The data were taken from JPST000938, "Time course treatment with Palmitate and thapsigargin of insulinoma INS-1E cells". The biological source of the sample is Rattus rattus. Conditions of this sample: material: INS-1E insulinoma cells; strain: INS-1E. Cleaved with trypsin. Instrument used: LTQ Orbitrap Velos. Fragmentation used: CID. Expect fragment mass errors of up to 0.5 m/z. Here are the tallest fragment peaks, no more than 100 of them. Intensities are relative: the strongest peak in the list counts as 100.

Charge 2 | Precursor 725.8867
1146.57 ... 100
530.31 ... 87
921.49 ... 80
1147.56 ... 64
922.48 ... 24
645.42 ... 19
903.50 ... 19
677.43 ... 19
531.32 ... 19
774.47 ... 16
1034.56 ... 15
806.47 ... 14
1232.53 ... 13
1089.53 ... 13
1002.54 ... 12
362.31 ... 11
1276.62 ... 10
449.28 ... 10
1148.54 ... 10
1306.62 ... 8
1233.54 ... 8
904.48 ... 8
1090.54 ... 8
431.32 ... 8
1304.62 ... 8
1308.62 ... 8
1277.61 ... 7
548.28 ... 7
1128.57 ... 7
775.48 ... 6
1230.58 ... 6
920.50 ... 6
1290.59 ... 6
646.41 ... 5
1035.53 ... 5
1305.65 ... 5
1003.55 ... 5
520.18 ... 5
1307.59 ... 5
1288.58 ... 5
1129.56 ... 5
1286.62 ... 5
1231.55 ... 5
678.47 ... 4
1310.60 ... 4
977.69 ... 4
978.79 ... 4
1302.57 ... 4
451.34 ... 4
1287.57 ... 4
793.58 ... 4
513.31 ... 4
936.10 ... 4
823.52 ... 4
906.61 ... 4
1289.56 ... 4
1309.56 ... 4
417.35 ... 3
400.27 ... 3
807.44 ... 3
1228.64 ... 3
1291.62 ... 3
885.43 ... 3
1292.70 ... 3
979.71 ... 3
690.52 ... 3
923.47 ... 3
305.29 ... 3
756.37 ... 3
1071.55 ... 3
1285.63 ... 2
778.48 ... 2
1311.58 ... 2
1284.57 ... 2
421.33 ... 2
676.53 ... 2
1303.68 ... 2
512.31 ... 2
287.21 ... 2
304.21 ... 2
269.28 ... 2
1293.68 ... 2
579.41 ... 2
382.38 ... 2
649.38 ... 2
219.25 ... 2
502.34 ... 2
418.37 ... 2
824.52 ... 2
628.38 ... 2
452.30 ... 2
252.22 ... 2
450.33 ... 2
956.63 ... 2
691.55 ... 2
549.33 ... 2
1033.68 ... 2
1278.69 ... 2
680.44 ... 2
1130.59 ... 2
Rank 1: [iTRAQ8plex]-GSVEEDILER (confidence 0.99)
Mods: an iTRAQ 8-plex tag on the N-terminus
Molecular formula: C54[13C]7H103N16[15N]O23
Calculated mass: 1449.7618 Da
Bonds covered: 9 of 9
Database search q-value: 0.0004
Protein: Chromodomain helicase DNA binding protein 1 (Predicted) (Chd1, A6KB55)
Fragment annotation:
ion	m/z
y(2)-17	287.21
y(2)	304.21
b(1)	362.31
y(3)-17	400.27
y(3)	417.35
a(2)	421.33
b(2)-18	431.32
b(2)	449.28
b(2) isotope	450.33
y(4)-18	512.31
y(4)-17	513.31
y(4) or b(3)-18	530.31
b(3)	548.28
b(3) isotope	549.33
y(5)	645.42
y(5) isotope	646.41
a(4)	649.38
b(4)	677.43
b(4) isotope	678.47
y(6)-18	756.37
y(6)	774.47
y(6) isotope	775.48
a(5)	778.48
b(5)	806.47
b(5) isotope	807.44
y(7)-18	885.43
y(7)	903.50
y(7) isotope	904.48
b(6)	921.49
b(6) isotope	922.48
y(8)	1002.54
y(8) isotope	1003.55
b(7)	1034.56
b(7) isotope	1035.53
y(9)-18	1071.55
y(9)	1089.53
y(9) isotope	1090.54
b(9)	1276.62
b(9) isotope	1277.61